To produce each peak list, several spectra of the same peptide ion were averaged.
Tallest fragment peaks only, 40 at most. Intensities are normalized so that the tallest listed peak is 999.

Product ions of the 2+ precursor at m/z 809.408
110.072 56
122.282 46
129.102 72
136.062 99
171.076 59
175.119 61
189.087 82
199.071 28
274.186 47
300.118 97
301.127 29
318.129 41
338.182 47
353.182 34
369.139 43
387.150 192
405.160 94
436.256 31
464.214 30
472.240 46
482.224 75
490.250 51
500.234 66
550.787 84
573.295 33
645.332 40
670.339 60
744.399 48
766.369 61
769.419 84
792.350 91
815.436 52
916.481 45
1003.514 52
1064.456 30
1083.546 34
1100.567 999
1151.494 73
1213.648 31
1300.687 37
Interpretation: STES[Methyl]VPSTAVNNELR
Reliability: 99%
Modifications: methylation on S4 | Theoretical neutral mass: 1616.8006 Da | Order not shown by the fragments: S1-T2, S4-V5, N11-L14
Explained peaks:
175.12	y1
645.33	y5
744.40	y6
815.44	y7
916.48	y8
1003.51	y9
1100.57	y10
550.79	y10^2+
1300.69	y12
189.09	b2
318.13	b3
1083.55	y10-17
171.08	b2-18
300.12	b3-18
500.23	b5-18
301.13	b3-18 isotope

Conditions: Taxonomy: Escherichia coli. Acquired with HCD fragmentation.